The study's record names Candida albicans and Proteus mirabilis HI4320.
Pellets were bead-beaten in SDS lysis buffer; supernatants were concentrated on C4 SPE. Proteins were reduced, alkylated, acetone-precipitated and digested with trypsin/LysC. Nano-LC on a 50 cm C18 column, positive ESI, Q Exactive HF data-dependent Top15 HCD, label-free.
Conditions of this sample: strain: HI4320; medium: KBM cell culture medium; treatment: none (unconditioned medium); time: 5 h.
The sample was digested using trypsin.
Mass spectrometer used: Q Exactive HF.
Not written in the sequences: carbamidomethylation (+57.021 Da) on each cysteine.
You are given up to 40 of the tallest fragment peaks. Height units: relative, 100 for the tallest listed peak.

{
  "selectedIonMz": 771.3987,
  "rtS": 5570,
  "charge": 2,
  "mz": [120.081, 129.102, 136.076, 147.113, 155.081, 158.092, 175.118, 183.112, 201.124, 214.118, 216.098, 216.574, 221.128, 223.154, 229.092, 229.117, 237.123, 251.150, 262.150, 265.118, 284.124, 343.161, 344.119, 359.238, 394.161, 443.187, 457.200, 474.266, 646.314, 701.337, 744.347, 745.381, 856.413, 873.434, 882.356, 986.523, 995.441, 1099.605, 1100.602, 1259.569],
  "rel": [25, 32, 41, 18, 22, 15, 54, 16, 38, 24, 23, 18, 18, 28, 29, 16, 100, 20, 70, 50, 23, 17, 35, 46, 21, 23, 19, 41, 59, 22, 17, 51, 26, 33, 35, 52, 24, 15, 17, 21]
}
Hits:
1. VNNDLLQVGDDAIR, 99%
Mass error: -1.1 ppm
Matched intensity: 42%
Bonds covered: 9 of 13
Protein: D-erythrose-4-phosphate dehydrogenase (epd, B4EUH7)
Neutral mass: 1540.783 Da
Stretches of unproven order: V1-N2, N3-D4, G9-D10, A12-I13
Annotation:
175.12  y1
359.24  y3
474.27  y4
646.31  y6
745.38  y7
873.43  y8
986.52  y9
1099.61  y10
214.12  b2
443.19  b4
158.09  y1-NH3
856.41  y8-NH3
343.16  internal NDL
344.12  internal NND
457.20  internal NNDL
1100.60  y10 M+1